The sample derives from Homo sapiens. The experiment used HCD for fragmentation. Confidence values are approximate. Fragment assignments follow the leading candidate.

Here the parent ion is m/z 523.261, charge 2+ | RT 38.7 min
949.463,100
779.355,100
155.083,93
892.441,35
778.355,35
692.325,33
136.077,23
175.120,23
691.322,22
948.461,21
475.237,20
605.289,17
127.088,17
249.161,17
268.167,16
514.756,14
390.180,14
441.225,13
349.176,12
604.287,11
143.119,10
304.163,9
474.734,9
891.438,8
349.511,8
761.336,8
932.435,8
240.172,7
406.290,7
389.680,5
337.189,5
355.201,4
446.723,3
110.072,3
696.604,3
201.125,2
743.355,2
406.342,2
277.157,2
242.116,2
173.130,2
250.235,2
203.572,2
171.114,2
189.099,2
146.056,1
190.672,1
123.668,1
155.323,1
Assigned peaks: 175.120 -> y1 +R; 304.163 -> y2 +E; 441.225 -> y3 +H; 604.287 -> y4 +Y; 691.322 -> y5 +S; 778.355 -> y6 +S; 389.680 -> y6^2; 891.438 -> y7 +L; 948.461 -> y8 +G; 474.734 -> y8^2; 155.083 -> b2 +PG; 268.167 -> b3 +L; 355.201 -> b4 +S; 337.189 -> b4-H2O; 127.088 -> a2; 240.172 -> a3; 143.119 -> internal-GL-CO; 171.114 -> internal-GL; 173.130 -> internal-LS-CO; 201.125 -> internal-LS; 110.072 -> imm H; 136.077 -> imm Y
Plausible peptides:
1. PGLSSYHER | 99%
Molecular formula: C45H68N14O15 | Calculated mass: 1044.4989 Da | Cleavages seen: 8 of 8 | From protein: SH3 domain-containing YSC84-like protein 1 (SH3YL1, Q96HL8) | Protein positions: 270-278 | Taxon: Homo sapiens | Observed mass: 1044.507 Da